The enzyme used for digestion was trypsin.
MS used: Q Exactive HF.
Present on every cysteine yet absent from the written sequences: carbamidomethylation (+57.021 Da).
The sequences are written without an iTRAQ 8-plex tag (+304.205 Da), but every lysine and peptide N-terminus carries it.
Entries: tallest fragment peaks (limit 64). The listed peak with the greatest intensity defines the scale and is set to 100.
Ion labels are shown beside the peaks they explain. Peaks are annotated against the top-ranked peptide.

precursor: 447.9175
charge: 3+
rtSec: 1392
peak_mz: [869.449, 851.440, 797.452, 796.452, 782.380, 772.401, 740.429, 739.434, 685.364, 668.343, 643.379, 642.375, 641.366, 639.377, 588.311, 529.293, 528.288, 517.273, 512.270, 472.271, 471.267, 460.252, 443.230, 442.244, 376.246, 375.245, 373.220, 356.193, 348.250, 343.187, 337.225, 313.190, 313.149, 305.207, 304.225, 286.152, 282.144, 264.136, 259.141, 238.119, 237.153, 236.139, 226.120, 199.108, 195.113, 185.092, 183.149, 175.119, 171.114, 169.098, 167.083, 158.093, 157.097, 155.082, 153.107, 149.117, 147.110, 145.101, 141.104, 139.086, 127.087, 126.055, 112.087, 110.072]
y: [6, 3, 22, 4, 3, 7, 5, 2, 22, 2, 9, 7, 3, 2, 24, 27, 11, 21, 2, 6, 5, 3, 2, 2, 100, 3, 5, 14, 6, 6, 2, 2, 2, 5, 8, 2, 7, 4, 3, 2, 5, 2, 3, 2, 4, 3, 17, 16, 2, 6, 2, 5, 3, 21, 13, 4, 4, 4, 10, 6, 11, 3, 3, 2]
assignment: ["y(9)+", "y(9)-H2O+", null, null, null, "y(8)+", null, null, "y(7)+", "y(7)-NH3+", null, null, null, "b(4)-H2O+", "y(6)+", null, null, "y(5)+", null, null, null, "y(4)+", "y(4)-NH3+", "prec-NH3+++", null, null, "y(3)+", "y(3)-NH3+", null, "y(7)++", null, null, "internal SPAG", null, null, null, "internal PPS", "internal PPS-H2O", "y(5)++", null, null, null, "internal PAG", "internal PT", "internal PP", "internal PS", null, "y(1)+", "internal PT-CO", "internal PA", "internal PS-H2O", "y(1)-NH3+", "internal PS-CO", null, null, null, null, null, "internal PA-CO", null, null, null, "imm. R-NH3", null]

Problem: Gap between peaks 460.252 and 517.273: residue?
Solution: The observed gap, 57.021, agrees with the residue mass of glycine (G), 57.021.

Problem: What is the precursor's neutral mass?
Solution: By the relation M = (m/z − 1.00728) × 3, M is 1340.731 Da.

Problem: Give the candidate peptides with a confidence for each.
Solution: APPSPAGSPTR
Confidence in the match: high
Alternatives: none found

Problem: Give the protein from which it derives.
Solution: Alpha-adducin (ADD1, A0A452FUX8), residues 668 to 678.